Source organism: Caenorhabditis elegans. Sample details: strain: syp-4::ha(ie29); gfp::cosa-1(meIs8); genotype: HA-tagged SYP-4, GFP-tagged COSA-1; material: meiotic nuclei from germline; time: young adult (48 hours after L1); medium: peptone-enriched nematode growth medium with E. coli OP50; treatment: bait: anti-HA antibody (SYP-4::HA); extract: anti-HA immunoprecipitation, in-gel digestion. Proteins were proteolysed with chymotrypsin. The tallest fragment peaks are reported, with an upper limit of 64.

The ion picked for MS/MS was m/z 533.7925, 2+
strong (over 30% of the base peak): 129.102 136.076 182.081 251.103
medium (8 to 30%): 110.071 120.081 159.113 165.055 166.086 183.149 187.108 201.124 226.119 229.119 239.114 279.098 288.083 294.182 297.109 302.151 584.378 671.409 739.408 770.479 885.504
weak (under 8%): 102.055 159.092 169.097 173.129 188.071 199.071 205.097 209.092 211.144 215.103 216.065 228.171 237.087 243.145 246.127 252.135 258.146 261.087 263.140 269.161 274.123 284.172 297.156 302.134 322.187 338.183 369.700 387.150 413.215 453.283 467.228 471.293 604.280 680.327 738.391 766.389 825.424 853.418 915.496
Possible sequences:
  KKVDISVDY, probability 98%
PTMs: none; Calculated mass: 1065.5706 Da; Matched intensity: 24%; Cleavages seen: 5 of 8; Protein: La-related protein 1 (larp-1, D5MCN2); Observed mass: 1065.570 Da; Stretches of unproven order: K1-D4
Matched peaks: 136.076 -> imm(Y) | 182.081 -> y1 | 279.098 -> y2-H2O | 297.109 -> y2 | 302.134 -> internal SVD | 453.283 -> b4-H2O | 471.293 -> b4 | 584.378 -> b5 | 671.409 -> b6 | 770.479 -> b7 | 885.504 -> b8